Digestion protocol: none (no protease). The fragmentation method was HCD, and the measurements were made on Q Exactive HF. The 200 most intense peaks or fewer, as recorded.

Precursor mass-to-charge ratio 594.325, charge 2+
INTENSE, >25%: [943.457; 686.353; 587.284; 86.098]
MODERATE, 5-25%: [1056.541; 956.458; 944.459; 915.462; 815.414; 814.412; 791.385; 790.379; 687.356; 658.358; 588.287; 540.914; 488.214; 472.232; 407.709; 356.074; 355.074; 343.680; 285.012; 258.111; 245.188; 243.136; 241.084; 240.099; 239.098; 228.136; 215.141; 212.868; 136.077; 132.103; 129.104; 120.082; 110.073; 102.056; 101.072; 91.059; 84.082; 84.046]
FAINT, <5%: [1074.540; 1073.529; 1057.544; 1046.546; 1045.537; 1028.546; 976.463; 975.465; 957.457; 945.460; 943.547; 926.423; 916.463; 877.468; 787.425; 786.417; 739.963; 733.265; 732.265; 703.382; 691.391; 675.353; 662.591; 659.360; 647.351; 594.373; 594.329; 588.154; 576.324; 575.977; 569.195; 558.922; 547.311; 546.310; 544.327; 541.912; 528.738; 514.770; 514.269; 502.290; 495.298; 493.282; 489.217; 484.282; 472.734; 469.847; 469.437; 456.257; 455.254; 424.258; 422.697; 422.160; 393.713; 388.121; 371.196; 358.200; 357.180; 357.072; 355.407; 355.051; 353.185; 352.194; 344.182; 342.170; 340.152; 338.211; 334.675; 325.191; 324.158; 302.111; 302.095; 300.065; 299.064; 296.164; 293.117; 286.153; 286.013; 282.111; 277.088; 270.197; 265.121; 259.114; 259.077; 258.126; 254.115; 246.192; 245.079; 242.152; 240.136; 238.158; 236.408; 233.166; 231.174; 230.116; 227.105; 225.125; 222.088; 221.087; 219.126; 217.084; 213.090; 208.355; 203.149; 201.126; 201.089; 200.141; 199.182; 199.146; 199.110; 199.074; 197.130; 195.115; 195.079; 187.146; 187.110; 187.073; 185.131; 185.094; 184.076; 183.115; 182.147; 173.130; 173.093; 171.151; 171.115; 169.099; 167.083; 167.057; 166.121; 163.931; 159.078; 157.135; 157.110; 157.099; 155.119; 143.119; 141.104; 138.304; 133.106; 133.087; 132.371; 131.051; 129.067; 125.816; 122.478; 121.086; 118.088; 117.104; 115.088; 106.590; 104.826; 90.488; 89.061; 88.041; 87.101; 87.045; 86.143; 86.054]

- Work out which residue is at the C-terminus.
  Leucine or isoleucine [L/I].

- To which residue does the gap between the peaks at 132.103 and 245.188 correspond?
  Spacing 113.085 -> leucine or isoleucine (L/I), residue mass 113.084.

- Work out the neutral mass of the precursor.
  1186.635 Da, i.e. (m/z − 1.00728) × 2.

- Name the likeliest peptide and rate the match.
  RESDVVQELL
Estimated probability: 99%

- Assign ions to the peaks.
  84.046 (Imm-E-H2O), 86.098 (Imm-L/I), 87.101 (Imm-L/I iso1), 88.041 (Imm-D), 101.072 (Imm-Q), 102.056 (Imm-E), 132.103 (y1), 133.106 (y1 iso1), 171.151 (VV-CO internal), 199.074 (ES-H2O internal), 199.146 (VV internal), 200.141 (VQ-CO internal), 215.141 (EL-CO internal), 217.084 (ES internal), 225.125 (EL-H2O internal), 228.136 (VQ internal), 230.116 (QE-CO internal), 240.099 (QE-H2O internal), 243.136 (EL internal), 245.188 (y2), 246.192 (y2 iso1), 258.111 (QE internal), 259.114 (QE internal iso1), 286.153 (b2), 334.675 (b6-H2O(2+)), 343.680 (b6(2+)), 344.182 (b6(2+) iso1), 353.185 (QEL-H2O internal), 357.180 (VQE internal), 371.196 (QEL internal), 407.709 (b7(2+)), 456.257 (VVQE internal), 472.232 (b8(2+)), 472.734 (b8(2+) iso1), 484.282 (y4-H2O), 488.214 (b4), 489.217 (b4 iso1), 502.290 (y4), 587.284 (b5), 588.287 (b5 iso1), 594.329 (precursor(2+)), 658.358 (a6), 659.360 (a6 iso1), 686.353 (b6), 687.356 (b6 iso1), 786.417 (a7), 787.425 (a7 iso1), 814.412 (b7), 815.414 (b7 iso1), 915.462 (a8), 916.463 (a8 iso1), 926.423 (b8-NH3), 943.457 (b8), 944.459 (b8 iso1), 945.460 (b8 iso2), 1028.546 (a9), 1056.541 (b9), 1057.544 (b9 iso1)

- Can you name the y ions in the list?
  y1, y2 and y4.